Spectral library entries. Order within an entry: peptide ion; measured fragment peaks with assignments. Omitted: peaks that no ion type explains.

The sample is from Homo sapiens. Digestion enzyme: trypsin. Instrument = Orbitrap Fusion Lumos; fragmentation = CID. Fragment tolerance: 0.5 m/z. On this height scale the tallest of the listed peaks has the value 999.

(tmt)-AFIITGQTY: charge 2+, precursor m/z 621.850
612.9   999 [parent-H2O++]
960.7   229 [b7+]
674.5   177 [b4+]
569.3   107 [y5+]
283.1   94 [y2+]
775.6   82 [b5+]
561.4   52 [b3+]
682.4   39 [y6+]
468.2   23 [y4+]
832.6   23 [b6+]
1061.7   10 [b8+]
Certainty: 99%

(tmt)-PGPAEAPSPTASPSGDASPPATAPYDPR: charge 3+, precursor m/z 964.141
647.4   999 [y5+]
1113.6   761 [b23-H2O++]
1806.9   700 [b18+]
1084.6   678 [y10+]
1205.8   468 [y25++ or b11+]
1122.6   416 [b23++]
1292.8   415 [b12+]
542.9   400 [y10++]
936.5   304 [b8+]
752.5   277 [b6+]
718.5   271 [y6+]
1087.1   261 [b22++]
903.9   245 [b18++]
819.5   167 [y7+]
843.4   165 [y17++]
681.5   148 [b5+]
1036.8   138 [b21++]
1171.6   137 [y11+]
800.0   134 [y16++]
1719.9   132 [b17+]
943.5   130 [b19-H2O++]
860.5   117 [b17++]
1301.2   102 [b26-H2O++]
1282.8   98 [y27++]
1252.8   97 [b25++]
1598.8   93 [y16+]
895.1   84 [b18-H2O++]
1789.0   78 [b18-H2O+]
1808.0   77 [b18+ M+1]
1078.1   72 [b22-H2O++]
751.6   71 [y15++]
1134.8   70 [b10+]
272.3   67 [y2+]
1070.1   62 [y22++]
1649.0   62 [b16+]
Certainty: 98%

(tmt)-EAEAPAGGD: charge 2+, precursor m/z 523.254
630.4   999 [b4+]
416.3   808 [y5+]
798.5   285 [b6+]
855.5   149 [b7+]
559.4   120 [b3+]
487.3   102 [y6+]
514.3   98 [parent-H2O++]
248.1   89 [y3+]
191.1   40 [y2+]
398.2   32 [y5-H2O+]
612.4   30 [b4-H2O+]
301.2   16 [y4-H2O+]
912.5   16 [b8+]
727.4   12 [b5+]
Certainty: 99%

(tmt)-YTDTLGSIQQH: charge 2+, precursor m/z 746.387
1336.8   999 [b10+]
737.7   779 [parent-H2O++]
1208.7   659 [b9+]
1080.7   534 [b8+]
609.4   521 [b3+]
1062.7   366 [b8-H2O+]
967.6   364 [b7+]
883.5   360 [y8+]
823.5   240 [b5+]
949.6   231 [b7-H2O+]
710.4   209 [b4+]
1337.7   168 [b10+ M+1]
395.2   150 [y3-NH3+]
880.5   143 [b6+]
394.2   123 [y3-H2O+]
267.1   89 [y2-NH3+]
525.4   86 [y4+]
412.3   70 [y3+]
1318.7   62 [b10-H2O+]
1099.6   61 [y10+]
612.3   57 [y5+]
1052.7   53 [a8+]
782.5   50 [y7+]
284.2   46 [y2+]
805.5   45 [b5-H2O+]
266.2   43 [y2-H2O+]
884.3   40 [y8+ M+1]
494.3   38 [b2+]
1308.8   37 [a10+]
Certainty: 99%